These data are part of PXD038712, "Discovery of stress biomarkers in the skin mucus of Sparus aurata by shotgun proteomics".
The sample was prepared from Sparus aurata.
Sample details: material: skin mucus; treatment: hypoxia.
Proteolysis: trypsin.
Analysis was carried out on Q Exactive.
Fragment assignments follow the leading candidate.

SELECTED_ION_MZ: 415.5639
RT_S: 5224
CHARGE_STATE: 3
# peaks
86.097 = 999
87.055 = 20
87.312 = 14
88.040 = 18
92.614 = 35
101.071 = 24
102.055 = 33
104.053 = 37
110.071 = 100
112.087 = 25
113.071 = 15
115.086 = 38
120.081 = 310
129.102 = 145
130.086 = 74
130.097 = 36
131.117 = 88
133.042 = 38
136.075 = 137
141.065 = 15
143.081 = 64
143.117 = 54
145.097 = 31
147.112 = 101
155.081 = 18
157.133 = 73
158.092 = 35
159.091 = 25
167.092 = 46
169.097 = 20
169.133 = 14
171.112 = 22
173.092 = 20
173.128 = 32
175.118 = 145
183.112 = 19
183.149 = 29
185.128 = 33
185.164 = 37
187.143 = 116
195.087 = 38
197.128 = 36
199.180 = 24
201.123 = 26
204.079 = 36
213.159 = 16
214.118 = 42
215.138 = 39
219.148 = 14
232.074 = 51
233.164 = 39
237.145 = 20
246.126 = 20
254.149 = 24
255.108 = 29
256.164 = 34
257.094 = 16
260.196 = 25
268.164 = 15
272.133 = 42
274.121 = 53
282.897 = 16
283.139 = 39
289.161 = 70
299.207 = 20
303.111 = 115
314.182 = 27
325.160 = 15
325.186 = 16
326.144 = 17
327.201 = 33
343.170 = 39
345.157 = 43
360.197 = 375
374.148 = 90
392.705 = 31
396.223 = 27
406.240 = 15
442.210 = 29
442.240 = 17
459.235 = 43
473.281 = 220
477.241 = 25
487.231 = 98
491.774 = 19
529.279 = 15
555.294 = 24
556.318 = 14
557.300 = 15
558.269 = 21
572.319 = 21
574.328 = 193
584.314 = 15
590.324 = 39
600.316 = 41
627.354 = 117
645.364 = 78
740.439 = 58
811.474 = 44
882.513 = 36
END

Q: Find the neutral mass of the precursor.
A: 1243.670 Da; that is (m/z − 1.00728) times 3.

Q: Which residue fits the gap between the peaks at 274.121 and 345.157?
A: Delta = 71.036; match: alanine (A) (residue mass 71.037).

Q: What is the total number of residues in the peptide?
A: Residues: 12.

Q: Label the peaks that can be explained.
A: 175.118 is y(1), 289.161 is y(2), 360.197 is y(3), 473.281 is y(4), 237.145 is y(4)++, 574.328 is y(5), 645.364 is y(6), 274.121 is b(2), 345.157 is b(3), 487.231 is b(5), 600.316 is b(6), 158.092 is y(1)-NH3, 272.133 is y(2)-NH3, 343.170 is y(3)-NH3, 556.318 is y(5)-H2O, 557.300 is y(5)-NH3, 627.354 is y(6)-H2O, 314.182 is y(6)-H2O++, 740.439 is y(7)-H2O, 811.474 is y(8)-H2O, 406.240 is y(8)-H2O++, 882.513 is y(9)-H2O, 246.126 is a(2), 459.235 is a(5), 572.319 is a(6), 115.086 is int AA-CO, 143.081 is int AA, 145.097 is int AT-CO, 155.081 is int AT-H2O, 157.133 is int AL-CO, 173.092 is int AT, 185.128 is int AL, 187.143 is int TL-CO, 197.128 is int TL-H2O, 204.079 is int C(cam)A-CO, 214.118 is int AAA, 215.138 is int TL, 232.074 is int C(cam)A, 256.164 is int AAL, 303.111 is int C(cam)AA, 327.201 is int AAAL, 374.148 is int C(cam)AAA, 86.097 is imm(L/I), 87.055 is imm(N), 112.087 is imm(R-NH3), 133.042 is imm(C(cam))

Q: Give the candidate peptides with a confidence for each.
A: LC(cam)AAALATLANR (secure, 99%)

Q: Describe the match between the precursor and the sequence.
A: Calculated m/z: 415.5642; error: -0.7 ppm.

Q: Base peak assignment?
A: The peak at m/z 86.097 is imm(L/I): the immonium ion of leucine or isoleucine.

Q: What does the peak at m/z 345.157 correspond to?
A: You are looking at b(3) at m/z 345.157, which corresponds to the first 3 residues (LCA), charge 1+.

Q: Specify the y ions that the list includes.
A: y1, y2, y3, y4, y5 and y6.